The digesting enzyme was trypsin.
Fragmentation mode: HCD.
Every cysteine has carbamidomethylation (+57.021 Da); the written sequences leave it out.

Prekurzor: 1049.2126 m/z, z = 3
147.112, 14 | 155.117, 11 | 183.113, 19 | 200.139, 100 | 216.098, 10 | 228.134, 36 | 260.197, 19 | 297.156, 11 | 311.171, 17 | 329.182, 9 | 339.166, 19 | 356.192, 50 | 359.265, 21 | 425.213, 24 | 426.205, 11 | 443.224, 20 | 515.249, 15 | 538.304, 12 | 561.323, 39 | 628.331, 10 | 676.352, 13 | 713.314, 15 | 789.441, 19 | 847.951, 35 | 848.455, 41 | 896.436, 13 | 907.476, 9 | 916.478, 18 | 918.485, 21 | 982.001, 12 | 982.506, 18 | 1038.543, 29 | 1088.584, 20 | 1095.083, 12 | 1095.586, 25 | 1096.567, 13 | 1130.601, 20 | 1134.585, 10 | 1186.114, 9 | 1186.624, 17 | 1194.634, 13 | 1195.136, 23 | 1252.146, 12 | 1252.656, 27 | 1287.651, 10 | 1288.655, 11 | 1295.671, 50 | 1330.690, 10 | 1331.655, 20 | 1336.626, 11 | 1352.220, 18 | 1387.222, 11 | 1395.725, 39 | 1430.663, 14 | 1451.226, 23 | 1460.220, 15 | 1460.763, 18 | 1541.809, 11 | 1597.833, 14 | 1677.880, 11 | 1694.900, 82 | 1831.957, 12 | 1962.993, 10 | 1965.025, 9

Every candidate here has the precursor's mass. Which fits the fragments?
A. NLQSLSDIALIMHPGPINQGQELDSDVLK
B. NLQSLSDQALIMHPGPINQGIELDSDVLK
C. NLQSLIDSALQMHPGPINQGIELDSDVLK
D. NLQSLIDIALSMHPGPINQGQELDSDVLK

B fits best. Matched b and y ions: 15 for A, 27 for B, 22 for C and 13 for D.

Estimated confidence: 0.99
Peaks accounted for: 147.11 (y1) | 200.14 (a2) | 216.10 (internal QS) | 228.13 (b2) | 260.20 (y2) | 311.17 (internal LQS-18) | 329.18 (internal LQS) | 339.17 (b3-17) | 356.19 (b3) | 359.27 (y3) | 425.21 (b4-18) | 443.22 (b4) | 538.30 (b5-18) | 561.32 (y5) | 676.35 (y6) | 789.44 (y7) | 847.95 (y16(2+)) | 848.46 (y16(2+)+i) | 907.48 (y17-18(2+)) | 916.48 (y17(2+)) | 918.49 (y8) | 982.00 (y18(2+)) | 982.51 (y18(2+)+i) | 1038.54 (y19(2+)) | 1088.58 (y10) | 1095.08 (y20(2+)) | 1095.59 (y20(2+)+i) | 1130.60 (y21(2+)) | 1186.11 (y22-17(2+)) | 1186.62 (y22-17(2+)+i) | 1194.63 (y22(2+)) | 1195.14 (y22(2+)+i) | 1252.15 (y23(2+)) | 1252.66 (y23(2+)+i) | 1295.67 (y24(2+)) | 1330.69 (y12) | 1352.22 (y25(2+)) | 1387.22 (y26-17(2+)) | 1395.73 (y26(2+)) | 1451.23 (y27-17(2+)) | 1597.83 (y15) | 1677.88 (y16-17) | 1694.90 (y16) | 1831.96 (y17) | 1962.99 (y18)